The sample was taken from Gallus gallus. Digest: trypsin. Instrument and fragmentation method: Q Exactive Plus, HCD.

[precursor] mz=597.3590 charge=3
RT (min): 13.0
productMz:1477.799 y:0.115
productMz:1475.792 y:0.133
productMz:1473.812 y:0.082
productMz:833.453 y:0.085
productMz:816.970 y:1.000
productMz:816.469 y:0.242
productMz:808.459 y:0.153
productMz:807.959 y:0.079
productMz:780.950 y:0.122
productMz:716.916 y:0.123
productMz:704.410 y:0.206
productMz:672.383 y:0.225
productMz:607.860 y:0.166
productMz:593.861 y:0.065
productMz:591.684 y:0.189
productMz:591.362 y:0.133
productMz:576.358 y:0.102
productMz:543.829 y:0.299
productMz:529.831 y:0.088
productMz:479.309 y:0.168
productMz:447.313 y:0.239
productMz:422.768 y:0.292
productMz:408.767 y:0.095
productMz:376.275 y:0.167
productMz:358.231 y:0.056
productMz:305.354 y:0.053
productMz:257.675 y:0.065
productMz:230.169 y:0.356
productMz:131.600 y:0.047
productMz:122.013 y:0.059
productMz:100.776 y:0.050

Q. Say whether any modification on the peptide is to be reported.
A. Yes. What should be reported: a TMT 6/10/11-plex tag on the N-terminus, a TMT 6/10/11-plex tag on K2 and a TMT 6/10/11-plex tag on K9.

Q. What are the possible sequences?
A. [TMT6plex]-QK[TMT6plex]ELEQEAK[TMT6plex]
Match probability: 99%

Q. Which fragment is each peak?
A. 230.169 = intact tag | 358.231 = b1 | 376.275 = y1 | 422.768 = b3^2 | 447.313 = y2 | 479.309 = b4^2 | 543.829 = b5^2 | 576.358 = y3 | 591.362 = precursor-18^3 | 591.684 = precursor-17^3 | 607.860 = b6^2 | 672.383 = b7^2 | 704.410 = y4 | 716.916 = y8^2 | 833.453 = y5

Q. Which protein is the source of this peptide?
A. Microfibrillar-associated protein 1 (MFAP1, P55080), residues 225 to 233.

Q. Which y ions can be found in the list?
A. y1, y2, y3, y4, y5 and y8.